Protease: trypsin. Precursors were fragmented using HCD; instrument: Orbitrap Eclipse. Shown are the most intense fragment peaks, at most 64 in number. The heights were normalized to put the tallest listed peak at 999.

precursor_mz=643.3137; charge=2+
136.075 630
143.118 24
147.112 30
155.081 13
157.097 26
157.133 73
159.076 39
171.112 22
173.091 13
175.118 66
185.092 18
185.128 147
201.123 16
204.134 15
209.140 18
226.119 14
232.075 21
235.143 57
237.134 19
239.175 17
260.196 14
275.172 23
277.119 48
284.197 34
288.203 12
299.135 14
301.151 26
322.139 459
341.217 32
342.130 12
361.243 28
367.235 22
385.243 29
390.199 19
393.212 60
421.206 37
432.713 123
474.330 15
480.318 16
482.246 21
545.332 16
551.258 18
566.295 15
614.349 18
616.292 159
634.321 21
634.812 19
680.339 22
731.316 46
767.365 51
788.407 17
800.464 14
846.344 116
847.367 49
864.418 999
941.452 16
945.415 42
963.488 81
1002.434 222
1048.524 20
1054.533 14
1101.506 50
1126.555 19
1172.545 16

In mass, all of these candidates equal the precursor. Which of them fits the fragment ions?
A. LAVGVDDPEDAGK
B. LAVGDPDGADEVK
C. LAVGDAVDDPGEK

A - LAVGVDDPEDAGK.

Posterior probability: 0.99
Ion assignments: y1 147.112, a2 157.133, b2 185.128, y2 204.134, y3 275.172, b3 284.197, b4 341.217, internal DPE 342.130, y4 390.199, y11^2 551.258, y6 616.292, parent-18^2 634.321, parent-17^2 634.812, y7 731.316, y8 846.344, y9 945.415, y10 1002.434, y11 1101.506, y12 1172.545